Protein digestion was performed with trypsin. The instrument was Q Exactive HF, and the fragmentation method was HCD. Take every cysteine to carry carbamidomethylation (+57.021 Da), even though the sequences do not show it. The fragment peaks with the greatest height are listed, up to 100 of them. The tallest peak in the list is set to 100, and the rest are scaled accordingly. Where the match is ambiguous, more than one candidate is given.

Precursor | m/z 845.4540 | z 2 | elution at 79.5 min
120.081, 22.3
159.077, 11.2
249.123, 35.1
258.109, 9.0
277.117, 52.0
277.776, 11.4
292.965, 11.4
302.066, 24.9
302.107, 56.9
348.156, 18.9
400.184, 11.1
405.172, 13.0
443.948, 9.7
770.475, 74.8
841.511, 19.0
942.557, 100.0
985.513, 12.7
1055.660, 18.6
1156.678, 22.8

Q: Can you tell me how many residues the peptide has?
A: Residues: 16.

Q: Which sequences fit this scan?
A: FEAGETITAPVTQVVK
Assignment confidence: 99%

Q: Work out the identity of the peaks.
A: 942.557 = y9 | 770.475 = y7 | 277.117 = b2 | 249.123 = a2 | 1156.678 = y11 | 120.081 = imm(F) | 841.511 = y8 | 348.156 = b3 | 1055.660 = y10 | 405.172 = b4 | 258.109 = EAG internal

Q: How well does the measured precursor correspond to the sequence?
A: Calculation gives m/z 845.4565, hence an error of -3.0 ppm.